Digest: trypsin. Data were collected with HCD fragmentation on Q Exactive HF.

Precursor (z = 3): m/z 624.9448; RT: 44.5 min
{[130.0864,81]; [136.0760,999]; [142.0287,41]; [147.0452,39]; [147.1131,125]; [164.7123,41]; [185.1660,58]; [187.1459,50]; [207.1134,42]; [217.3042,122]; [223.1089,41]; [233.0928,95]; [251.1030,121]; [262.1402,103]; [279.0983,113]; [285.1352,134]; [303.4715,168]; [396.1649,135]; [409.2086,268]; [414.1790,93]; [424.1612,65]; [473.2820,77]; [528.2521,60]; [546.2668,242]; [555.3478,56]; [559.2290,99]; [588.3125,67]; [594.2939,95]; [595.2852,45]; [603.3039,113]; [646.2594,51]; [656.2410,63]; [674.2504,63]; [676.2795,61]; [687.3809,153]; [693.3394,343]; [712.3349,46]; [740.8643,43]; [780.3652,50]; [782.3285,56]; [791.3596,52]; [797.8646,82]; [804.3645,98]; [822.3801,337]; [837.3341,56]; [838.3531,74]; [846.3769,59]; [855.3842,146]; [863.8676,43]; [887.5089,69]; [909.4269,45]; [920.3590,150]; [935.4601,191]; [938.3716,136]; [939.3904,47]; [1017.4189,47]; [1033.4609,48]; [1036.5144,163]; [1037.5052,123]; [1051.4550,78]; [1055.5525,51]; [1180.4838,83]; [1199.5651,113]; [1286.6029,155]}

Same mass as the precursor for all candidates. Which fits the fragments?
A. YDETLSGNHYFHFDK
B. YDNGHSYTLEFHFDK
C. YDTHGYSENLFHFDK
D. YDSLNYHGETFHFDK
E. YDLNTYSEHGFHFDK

Final answer: B, YDNGHSYTLEFHFDK.

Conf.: 0.99
Labelled peaks: y1-17 = 130.0864, Imm-Y = 136.0760, y1 = 147.1131, a2 = 251.1030, y2 = 262.1402, b2 = 279.0983, FH internal = 285.1352, NGHS internal = 396.1649, y3 = 409.2086, EFH internal = 414.1790, DNGH internal = 424.1612, y4-18 = 528.2521, y4 = 546.2668, a6 = 646.2594, b6-18 = 656.2410, b6 = 674.2504, y5 = 693.3394, y11(2+) = 712.3349, y13(2+) = 797.8646, y6-18 = 804.3645, y6 = 822.3801, y14-18(2+) = 846.3769, y14(2+) = 855.3842, b14(2+) = 863.8676, b8-18 = 920.3590, y7 = 935.4601, b8 = 938.3716, y8 = 1036.5144, b9 = 1051.4550, b10 = 1180.4838, y9 = 1199.5651, y10 = 1286.6029